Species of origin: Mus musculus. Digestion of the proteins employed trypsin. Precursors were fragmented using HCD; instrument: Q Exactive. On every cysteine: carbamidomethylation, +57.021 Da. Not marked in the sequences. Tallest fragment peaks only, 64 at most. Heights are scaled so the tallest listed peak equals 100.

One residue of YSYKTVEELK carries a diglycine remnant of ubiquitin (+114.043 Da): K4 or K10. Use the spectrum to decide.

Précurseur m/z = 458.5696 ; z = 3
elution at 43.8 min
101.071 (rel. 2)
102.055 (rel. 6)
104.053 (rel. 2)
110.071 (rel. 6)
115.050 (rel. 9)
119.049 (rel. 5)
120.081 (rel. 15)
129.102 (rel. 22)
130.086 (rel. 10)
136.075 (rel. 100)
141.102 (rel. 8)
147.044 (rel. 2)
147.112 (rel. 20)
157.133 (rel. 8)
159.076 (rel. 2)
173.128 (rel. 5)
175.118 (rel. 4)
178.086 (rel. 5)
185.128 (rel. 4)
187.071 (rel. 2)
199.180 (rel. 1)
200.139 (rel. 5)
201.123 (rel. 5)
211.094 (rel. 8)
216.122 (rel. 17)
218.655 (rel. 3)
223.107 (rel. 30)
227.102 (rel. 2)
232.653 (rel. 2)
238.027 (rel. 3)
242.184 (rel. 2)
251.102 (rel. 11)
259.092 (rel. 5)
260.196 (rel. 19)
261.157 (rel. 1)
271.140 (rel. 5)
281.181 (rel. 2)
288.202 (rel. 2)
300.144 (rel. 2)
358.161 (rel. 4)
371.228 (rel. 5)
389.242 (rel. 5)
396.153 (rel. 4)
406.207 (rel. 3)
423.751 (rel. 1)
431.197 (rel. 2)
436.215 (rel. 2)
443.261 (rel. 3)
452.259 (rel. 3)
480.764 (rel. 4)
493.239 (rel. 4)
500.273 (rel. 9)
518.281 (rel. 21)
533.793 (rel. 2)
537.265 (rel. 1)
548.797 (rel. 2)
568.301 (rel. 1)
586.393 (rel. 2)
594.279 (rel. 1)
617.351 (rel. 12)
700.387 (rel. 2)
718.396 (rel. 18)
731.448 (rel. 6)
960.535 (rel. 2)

The residue carrying it is K4: YSYK(gg)TVEELK. y1 at 147.112, y2 at 260.196 and y4 at 518.281 can be matched with the modification on K4, but not with it on K10.

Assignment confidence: 0.99
Annotated peaks: imm. Y = 136.075; a2 = 223.107; y1-H2O = 129.102; y4 = 518.281; y1 = 147.112; y2 = 260.196; y6 = 718.396; y5 = 617.351; b2 = 251.102; y1-NH3 = 130.086; y4-H2O = 500.273; imm. E = 102.055; y3 = 389.242; int TV-CO = 173.128; int TV = 201.123; int EE = 259.092; y3-H2O = 371.228; b7++ = 493.239; b3-H2O = 396.153; int VEE = 358.161; int YK(gg) = 406.207; int K(gg)TV = 443.261; y2-H2O = 242.184; y7 = 960.535; y6-H2O = 700.387